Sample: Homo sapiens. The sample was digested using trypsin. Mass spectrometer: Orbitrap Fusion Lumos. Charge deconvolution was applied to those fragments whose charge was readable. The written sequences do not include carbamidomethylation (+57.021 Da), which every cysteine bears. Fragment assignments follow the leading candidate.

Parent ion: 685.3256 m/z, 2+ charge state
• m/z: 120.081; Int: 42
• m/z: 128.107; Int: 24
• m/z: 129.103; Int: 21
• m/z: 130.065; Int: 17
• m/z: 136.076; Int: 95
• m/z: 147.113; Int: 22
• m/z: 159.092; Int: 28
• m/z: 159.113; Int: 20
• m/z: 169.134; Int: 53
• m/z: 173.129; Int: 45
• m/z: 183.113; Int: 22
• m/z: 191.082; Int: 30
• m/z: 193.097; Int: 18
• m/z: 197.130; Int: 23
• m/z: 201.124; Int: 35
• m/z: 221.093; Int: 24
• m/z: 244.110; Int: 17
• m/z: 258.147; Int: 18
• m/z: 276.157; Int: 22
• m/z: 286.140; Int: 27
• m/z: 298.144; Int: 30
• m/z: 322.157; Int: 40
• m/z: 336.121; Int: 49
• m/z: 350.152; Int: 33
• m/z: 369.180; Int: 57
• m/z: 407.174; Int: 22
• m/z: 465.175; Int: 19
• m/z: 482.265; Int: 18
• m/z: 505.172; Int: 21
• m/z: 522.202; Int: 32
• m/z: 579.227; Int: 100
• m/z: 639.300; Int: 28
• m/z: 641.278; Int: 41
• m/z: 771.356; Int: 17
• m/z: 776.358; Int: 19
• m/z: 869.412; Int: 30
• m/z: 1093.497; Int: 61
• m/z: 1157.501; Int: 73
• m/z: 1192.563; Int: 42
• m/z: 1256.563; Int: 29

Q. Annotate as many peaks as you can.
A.
m/z 120.081: immonium F
m/z 129.103: y1-H2O
m/z 147.113: y1
m/z 258.147: y2-H2O
m/z 276.157: y2
m/z 639.300: y5
m/z 776.358: y6
m/z 1093.497: y9-CH4SO
m/z 1157.501: y9
m/z 1192.563: y10-CH4SO
m/z 1256.563: y10

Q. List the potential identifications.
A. IVSFM(ox)HSFEEK
Probability: 0.99
Other candidates: none found

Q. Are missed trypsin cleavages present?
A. Missed cleavages: none.

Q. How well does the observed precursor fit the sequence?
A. Computed m/z 685.3265, giving -1.3 ppm error.

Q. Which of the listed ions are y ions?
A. y1, y2, y5, y6, y9 and y10.

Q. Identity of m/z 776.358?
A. For m/z 776.358, the assignment is y6: the last 6 residues (HSFEEK), charge 1+.